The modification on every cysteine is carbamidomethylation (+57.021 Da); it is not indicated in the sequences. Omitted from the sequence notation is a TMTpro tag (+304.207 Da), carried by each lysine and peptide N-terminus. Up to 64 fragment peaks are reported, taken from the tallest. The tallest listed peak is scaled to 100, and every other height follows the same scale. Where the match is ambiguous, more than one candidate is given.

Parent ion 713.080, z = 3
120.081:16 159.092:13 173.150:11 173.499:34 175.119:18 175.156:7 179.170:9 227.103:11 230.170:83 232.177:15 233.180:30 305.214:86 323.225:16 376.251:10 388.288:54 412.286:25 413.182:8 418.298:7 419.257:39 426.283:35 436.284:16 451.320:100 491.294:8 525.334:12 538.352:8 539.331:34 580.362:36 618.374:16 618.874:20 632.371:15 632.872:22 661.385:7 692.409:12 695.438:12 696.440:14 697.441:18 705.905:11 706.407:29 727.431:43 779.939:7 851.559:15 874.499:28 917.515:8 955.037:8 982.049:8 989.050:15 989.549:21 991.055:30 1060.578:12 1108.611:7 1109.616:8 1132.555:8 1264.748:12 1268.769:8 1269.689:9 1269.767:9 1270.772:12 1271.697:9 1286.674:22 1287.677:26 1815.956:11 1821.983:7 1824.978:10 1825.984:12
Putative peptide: NKPEWFFEK - almost certain, 99%
Mods: only the fixed ones
Intensity explained: 44%
Cleavages seen: 7 of 8
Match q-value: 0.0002
Species: Rattus norvegicus
Observed mass: 2136.218 Da
What each peak is:
451.32  y1
580.36  y2
727.43  y3
874.50  y4
1060.58  y5
1286.67  y7
419.26  b1
851.56  b2
426.28  b2^2
539.33  b4^2
632.37  b5^2
705.91  b6^2
413.18  int. PEW
120.08  immonium F
159.09  immonium W
305.21  whole tag
632.87  b5^2 M+1
1287.68  y7 M+1

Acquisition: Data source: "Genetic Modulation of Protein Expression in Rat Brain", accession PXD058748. The sample analysed here came from Rattus norvegicus. Sample conditions: material: whole brain. Cleavage enzyme: trypsin. Fragmentation: HCD; instrument: Orbitrap Fusion.